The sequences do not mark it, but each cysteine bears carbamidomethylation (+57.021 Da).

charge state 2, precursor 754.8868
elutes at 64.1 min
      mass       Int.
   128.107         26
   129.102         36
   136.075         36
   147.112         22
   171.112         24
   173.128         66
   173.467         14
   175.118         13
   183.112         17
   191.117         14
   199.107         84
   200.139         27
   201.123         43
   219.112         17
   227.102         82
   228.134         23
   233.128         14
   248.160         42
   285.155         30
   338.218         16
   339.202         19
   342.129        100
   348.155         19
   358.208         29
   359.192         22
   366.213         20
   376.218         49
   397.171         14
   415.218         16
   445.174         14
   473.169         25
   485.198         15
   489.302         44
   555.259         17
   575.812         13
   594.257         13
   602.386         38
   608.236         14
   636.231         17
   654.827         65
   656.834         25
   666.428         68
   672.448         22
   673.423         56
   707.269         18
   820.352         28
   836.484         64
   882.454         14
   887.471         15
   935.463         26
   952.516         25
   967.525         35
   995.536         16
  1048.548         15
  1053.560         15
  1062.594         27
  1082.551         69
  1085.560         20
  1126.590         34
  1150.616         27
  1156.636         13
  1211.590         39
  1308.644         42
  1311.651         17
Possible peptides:
- VTPEDMYALIQTK	very high
Formula: C67H109N15O22S
Calculated monoisotopic mass: 1507.7592 Da
Explained intensity: 60%
Backbone bonds with an ion: 11 of 12
Observed mass: 1507.759 Da
Order taken from the database: V1-T2
What each peak is: y1 147.11; y2 248.16; y3 376.22; y4 489.30; y5 602.39; y6 673.42; y7 836.48; y8 967.53; y9 1082.55; y10 1211.59; y11 1308.64; y11(2+) 654.83; b2 201.12; y1-H2O 129.10; y3-H2O 358.21; y3-NH3 359.19; b2-H2O 183.11; a2 173.13; internal TP-CO 171.11; internal TP 199.11; internal PE 227.10; internal PED 342.13; internal PEDM 473.17; internal PEDMY 636.23; internal PEDMYA 707.27; Imm-Y 136.08

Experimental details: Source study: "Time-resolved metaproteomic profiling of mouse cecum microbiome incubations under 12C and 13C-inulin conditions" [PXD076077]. Peptides were produced with trypsin as the protease. Which instrument and fragmentation? Orbitrap Fusion and HCD.